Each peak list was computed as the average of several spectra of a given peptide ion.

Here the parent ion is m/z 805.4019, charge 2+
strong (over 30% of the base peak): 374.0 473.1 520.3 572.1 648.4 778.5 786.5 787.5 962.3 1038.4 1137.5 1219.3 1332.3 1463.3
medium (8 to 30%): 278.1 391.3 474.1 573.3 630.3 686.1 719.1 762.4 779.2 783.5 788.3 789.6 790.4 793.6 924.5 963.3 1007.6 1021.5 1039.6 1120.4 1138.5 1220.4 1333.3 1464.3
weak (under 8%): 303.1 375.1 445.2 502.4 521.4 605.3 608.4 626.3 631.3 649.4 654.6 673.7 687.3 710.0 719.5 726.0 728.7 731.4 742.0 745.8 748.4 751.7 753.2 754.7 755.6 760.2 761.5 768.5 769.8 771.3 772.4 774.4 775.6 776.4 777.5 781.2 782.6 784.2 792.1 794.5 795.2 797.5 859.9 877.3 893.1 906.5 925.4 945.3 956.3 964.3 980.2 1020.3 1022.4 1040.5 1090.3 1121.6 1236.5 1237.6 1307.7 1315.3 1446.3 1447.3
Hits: {"[Acetyl]-MEAVVNLYQELMK": 0.99}
Formula: C71H116N16O22S2 | Monoisotopic mass: 1608.7892 Da | Bonds covered: 10 of 12 | Order not fixed by the main ion series: L7-Y8, M12-K13
Annotated peaks: 278.1 y2 +MK, 391.3 y3 +L, 520.3 y4 +E, 648.4 y5 +Q, 924.5 y7 +LY, 1038.4 y8 +N, 1137.5 y9 +V, 1236.5 y10 +V, 1307.7 y11 +A, 719.1 y12(2+) +E, 303.1 b2 +[Acetyl]-ME, 374.0 b3 +A, 473.1 b4 +V, 572.1 b5 +V, 686.1 b6 +N, 962.3 b8 +LY, 1090.3 b9 +Q, 1219.3 b10 +E, 1332.3 b11 +L, 630.3 y5-18, 906.5 y7-18, 1020.3 y8-18, 1021.5 y8-17, 1120.4 y9-17, 781.2 b7-18, 945.3 b8-17, 445.2 a4, 771.3 a7, 375.1 b3 isotope, 474.1 b4 isotope, 521.4 y4 isotope, 649.4 y5 isotope, 925.4 y7 isotope, 963.3 b8 isotope, 1022.4 y8-17 isotope, 1039.6 y8 isotope, 1121.6 y9-17 isotope, 1138.5 y9 isotope, 1220.4 b10 isotope, 1237.6 y10 isotope, 1333.3 b11 isotope

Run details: Sample from Rattus norvegicus. Ion dissociation was performed by CID. Low-resolution MS/MS; allow 0.5 m/z on fragment masses.